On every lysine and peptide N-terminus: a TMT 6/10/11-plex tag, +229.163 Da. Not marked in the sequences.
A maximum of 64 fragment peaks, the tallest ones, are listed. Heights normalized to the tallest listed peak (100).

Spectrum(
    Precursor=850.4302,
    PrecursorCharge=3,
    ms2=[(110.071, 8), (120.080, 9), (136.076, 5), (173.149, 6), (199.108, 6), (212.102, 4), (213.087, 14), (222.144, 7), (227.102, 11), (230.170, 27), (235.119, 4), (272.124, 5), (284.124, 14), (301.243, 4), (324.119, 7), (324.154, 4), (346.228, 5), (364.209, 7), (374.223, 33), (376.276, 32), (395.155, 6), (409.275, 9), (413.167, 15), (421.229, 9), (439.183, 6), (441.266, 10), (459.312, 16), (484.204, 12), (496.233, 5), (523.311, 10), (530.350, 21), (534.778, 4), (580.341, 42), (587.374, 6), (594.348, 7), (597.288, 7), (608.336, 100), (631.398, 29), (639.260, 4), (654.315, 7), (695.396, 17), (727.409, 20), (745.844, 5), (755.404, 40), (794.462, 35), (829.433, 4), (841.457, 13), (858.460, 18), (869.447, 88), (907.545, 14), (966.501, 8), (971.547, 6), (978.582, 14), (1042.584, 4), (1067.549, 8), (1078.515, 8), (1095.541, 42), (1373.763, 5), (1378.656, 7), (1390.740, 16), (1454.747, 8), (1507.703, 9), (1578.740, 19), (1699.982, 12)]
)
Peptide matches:
  GSPHFNPEPDAEALYTAM(ox)K [firm]
Mods: oxidation on M18; Elemental formula: C108[13C]8H175N25[15N]2O35S; Precursor error: +0.5 ppm; Matched intensity: 90%; Cleavages seen: 15 of 18; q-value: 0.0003; Neutral mass: 2548.269 Da
Annotation: Imm-H at 110.071, Imm-F at 120.080, Imm-Y at 136.076, int. PE-CO at 199.108, int. NP at 212.102, int. PD at 213.087, int. PE at 227.102, cleaved tag at 230.170, int. PH at 235.119, int. AEA at 272.124, int. PDA at 284.124, int. PEP at 324.154, a2 at 346.228, b2 at 374.223, y1 at 376.276, int. EPDA at 413.167, int. PEPD at 439.183, y2-CH4SO at 459.312, int. PDAEA at 484.204, int. PHFN at 496.233, y2 at 523.311, y3-CH4SO at 530.350, a4 at 580.341, y3 at 594.348, int. PDAEAL at 597.288, b4 at 608.336, y4-CH4SO at 631.398, int. PEPDAE at 639.260, b10 2+ at 654.315, y4 at 695.396, a5 at 727.409, b12-NH3 2+ at 745.844, b5 at 755.404, y5-CH4SO at 794.462, a6 at 841.457, y5 at 858.460, b6 at 869.447, y6-CH4SO at 907.545, b7 at 966.501, y6 at 971.547, y7-CH4SO at 978.582, y7 at 1042.584, a8 at 1067.549, b8-NH3 at 1078.515, b8 at 1095.541, b11 at 1378.656, y11-CH4SO at 1390.740, y11 at 1454.747, b12 at 1507.703, b13 at 1578.740

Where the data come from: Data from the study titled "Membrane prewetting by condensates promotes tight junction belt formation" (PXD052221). The sample under study is from Canis lupus familiaris. The peptides result from digestion with trypsin. Which instrument? Orbitrap Fusion Lumos.